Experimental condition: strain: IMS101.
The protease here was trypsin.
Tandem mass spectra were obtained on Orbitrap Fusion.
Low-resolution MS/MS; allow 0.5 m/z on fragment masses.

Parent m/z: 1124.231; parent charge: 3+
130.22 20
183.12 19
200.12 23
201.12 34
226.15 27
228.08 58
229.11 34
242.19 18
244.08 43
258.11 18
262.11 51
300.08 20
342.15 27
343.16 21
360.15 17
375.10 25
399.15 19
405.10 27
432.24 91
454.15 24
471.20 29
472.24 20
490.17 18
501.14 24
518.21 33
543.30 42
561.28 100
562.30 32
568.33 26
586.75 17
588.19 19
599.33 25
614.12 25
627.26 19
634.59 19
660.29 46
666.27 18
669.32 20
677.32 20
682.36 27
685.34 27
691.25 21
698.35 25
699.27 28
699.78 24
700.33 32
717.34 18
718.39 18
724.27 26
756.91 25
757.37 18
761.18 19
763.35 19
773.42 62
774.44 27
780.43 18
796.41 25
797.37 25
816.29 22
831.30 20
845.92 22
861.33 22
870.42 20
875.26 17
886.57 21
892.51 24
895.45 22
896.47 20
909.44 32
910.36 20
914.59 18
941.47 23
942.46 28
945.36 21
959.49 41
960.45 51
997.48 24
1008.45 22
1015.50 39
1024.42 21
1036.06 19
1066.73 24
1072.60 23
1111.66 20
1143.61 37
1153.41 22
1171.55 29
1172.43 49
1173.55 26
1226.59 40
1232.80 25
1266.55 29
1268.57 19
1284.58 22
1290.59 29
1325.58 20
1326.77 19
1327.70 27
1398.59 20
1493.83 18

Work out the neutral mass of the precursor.
With 1.00728 as the proton mass, (m/z − 1.00728) × 3 = 3369.671 Da.

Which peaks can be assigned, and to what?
[(262.11, "y2 +DK"), (375.10, "y3 +I"), (432.24, "y4 +G"), (561.28, "y5 +E"), (660.29, "y6 +V"), (773.42, "y7 +L"), (886.57, "y8 +L"), (1143.61, "y10 +EQ"), (360.15, "b3 +EVM"), (959.49, "b8"), (1171.55, "b10 +PD"), (1284.58, "b11 +I"), (1398.59, "b12 +N"), (700.33, "b12^2"), (870.42, "b15^2 +INI"), (244.08, "y2-18"), (543.30, "y5-18"), (342.15, "b3-18"), (471.20, "b4-18"), (698.35, "b6-18"), (699.27, "b6-17"), (941.47, "b8-18"), (942.46, "b8-17"), (1266.55, "b11-18"), (201.12, "a2"), (1290.59, "y11 or b22-18^2"), (562.30, "y5 13C"), (774.44, "y7 13C")]

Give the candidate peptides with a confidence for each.
EVMENLKDPDININIDQVM(ox)EQLLVEGIDK
Match probability: 99%

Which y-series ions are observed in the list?
y2, y3, y4, y5, y6, y7, y8 and y10.

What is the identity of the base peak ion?
The peak at m/z 561.28 is assigned to y5, which represents the last 5 residues (EGIDK), charge 1+.

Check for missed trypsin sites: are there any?
No cut occurred after K7, so the count is 1.